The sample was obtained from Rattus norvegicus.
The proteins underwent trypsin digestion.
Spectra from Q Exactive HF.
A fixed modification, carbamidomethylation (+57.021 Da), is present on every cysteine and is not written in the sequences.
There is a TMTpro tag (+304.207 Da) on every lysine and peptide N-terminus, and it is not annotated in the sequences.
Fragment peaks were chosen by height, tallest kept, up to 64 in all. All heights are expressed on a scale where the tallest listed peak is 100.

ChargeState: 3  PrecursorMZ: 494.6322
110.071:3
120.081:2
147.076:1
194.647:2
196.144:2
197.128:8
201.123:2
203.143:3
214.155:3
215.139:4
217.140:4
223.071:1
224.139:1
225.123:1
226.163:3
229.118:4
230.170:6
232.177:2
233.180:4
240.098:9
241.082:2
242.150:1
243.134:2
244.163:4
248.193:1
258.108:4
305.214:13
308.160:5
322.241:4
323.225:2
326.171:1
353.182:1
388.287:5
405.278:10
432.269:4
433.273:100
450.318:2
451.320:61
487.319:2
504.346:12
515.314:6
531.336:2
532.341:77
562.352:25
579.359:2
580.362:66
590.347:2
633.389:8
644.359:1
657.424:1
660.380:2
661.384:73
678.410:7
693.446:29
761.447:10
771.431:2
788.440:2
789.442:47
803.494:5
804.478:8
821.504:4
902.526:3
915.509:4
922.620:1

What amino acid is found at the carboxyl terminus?
It is lysine (K).

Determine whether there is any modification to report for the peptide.
Negative.

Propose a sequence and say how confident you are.
QVEQLEK
Match confidence: 0.99

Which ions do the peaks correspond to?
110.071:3 [unknown]
120.081:2 [unknown]
147.076:1 [unknown]
194.647:2 [unknown]
196.144:2 [unknown]
197.128:8 [unknown]
201.123:2 [VE-CO internal]
203.143:3 [unknown]
214.155:3 [QL-CO internal]
215.139:4 [LE-CO internal]
217.140:4 [unknown]
223.071:1 [unknown]
224.139:1 [unknown]
225.123:1 [LE-H2O internal]
226.163:3 [y1 2+]
229.118:4 [VE internal]
230.170:6 [unknown]
232.177:2 [unknown]
233.180:4 [unknown]
240.098:9 [EQ-H2O internal]
241.082:2 [unknown]
242.150:1 [QL internal]
243.134:2 [LE internal]
244.163:4 [unknown]
248.193:1 [unknown]
258.108:4 [EQ internal]
305.214:13 [tag ion]
308.160:5 [unknown]
322.241:4 [unknown]
323.225:2 [unknown]
326.171:1 [unknown]
353.182:1 [unknown]
388.287:5 [unknown]
405.278:10 [a1]
432.269:4 [unknown]
433.273:100 [b1]
450.318:2 [unknown]
451.320:61 [y1]
487.319:2 [unknown]
504.346:12 [a2]
515.314:6 [b2-NH3]
531.336:2 [unknown]
532.341:77 [b2]
562.352:25 [y2-H2O]
579.359:2 [unknown]
580.362:66 [y2]
590.347:2 [unknown]
633.389:8 [a3]
644.359:1 [b3-NH3]
657.424:1 [unknown]
660.380:2 [unknown]
661.384:73 [b3]
678.410:7 [unknown]
693.446:29 [y3]
761.447:10 [a4]
771.431:2 [b4-H2O]
788.440:2 [unknown]
789.442:47 [b4]
803.494:5 [y4-H2O]
804.478:8 [y4-NH3]
821.504:4 [y4]
902.526:3 [b5]
915.509:4 [unknown]
922.620:1 [unknown]

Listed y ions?
y1, y2, y3 and y4.

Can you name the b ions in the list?
b1, b2, b3, b4 and b5.

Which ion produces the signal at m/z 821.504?
m/z: 821.504 | Ion: y4 | Description: the last 4 residues (QLEK), charge 1+